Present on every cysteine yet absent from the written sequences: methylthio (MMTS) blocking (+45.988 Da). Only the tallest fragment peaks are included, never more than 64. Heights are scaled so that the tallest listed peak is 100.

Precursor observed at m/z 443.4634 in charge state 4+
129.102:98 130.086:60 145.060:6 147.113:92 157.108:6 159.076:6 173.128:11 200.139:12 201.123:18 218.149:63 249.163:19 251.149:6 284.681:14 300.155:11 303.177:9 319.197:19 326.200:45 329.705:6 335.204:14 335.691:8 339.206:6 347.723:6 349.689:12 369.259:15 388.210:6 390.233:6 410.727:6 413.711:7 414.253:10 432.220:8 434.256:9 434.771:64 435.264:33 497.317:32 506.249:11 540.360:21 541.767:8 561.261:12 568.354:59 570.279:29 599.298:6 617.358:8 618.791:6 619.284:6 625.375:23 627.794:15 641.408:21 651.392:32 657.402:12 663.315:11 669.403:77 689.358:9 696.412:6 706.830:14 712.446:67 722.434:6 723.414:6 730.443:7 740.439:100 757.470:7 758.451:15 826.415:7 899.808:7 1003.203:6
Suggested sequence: ISGTSADGAGQHKEEQR
Est. probability: 90%
PTMs: none; Molecular formula: C70H115N25O29; Theoretical neutral mass: 1769.8293 Da; Mass error: -2.7 ppm; Intensity explained: 14%; Bonds covered: 12 of 16; Stretches of unproven order: I1-S2, G3-T4, G10-Q11, Q16-R17
Explained peaks:
m/z 157.108: y1-H2O
m/z 173.128: a2
m/z 201.123: b2
m/z 303.177: y2
m/z 413.711: y6^2
m/z 432.220: y3
m/z 506.249: y8^2
m/z 541.767: y9^2
m/z 561.261: y4
m/z 570.279: y10^2
m/z 618.791: y11-H2O^2
m/z 619.284: y11-NH3^2
m/z 627.794: y11^2
m/z 663.315: y12^2
m/z 689.358: y5
m/z 706.830: y13^2
m/z 826.415: y6
Another precursor seems to contribute: RIVQATAK/2 at m/z 443.77, with y1 147.113, y2 218.149, y3 319.197, b3 369.259, y4 390.233, b4 497.317, b5 568.354, y6 617.358, b6 669.403, y7 730.443, b7 740.439

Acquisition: Species sampled: Marchantia polymorpha. The protein sample was treated with trypsin for digestion. Acquisition details: instrument Orbitrap Exploris 480, fragmentation HCD.